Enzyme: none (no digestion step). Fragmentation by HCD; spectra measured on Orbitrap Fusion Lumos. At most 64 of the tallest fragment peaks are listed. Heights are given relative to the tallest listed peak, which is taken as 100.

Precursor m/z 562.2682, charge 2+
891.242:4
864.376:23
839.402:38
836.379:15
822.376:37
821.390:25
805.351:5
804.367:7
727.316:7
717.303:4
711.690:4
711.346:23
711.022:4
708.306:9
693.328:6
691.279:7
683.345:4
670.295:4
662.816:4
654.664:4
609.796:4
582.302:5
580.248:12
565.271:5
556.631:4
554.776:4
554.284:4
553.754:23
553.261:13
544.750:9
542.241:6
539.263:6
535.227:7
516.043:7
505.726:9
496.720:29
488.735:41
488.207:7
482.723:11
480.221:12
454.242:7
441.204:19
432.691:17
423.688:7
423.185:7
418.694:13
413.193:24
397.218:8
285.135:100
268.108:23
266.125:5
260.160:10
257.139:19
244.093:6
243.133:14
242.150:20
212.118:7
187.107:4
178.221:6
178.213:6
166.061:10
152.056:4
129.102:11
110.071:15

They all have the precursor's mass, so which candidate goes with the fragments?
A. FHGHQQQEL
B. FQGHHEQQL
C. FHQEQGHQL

Answer: C

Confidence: very strong
Fragment ions: imm(H) at 110.071; y(2)-H2O at 242.150; y(2)-NH3 at 243.133; a(2) at 257.139; y(2) at 260.160; internal-HQ at 266.125; b(2) at 285.135; y(3) at 397.218; b(3) at 413.193; b(7)-H2O++ at 423.688; b(7)++ at 432.691; y(4) at 454.242; y(8)-NH3++ at 480.221; b(8)-NH3++ at 488.207; y(8)++ at 488.735; b(8)++ at 496.720; b(4) at 542.241; p-H2O++ at 553.261; p-NH3++ at 553.754; y(5)-NH3 at 565.271; y(5) at 582.302; b(5) at 670.295; y(6)-H2O at 693.328; y(6) at 711.346; b(6) at 727.316; y(7)-H2O at 821.390; y(7)-NH3 at 822.376; a(7) at 836.379; y(7) at 839.402; b(7) at 864.376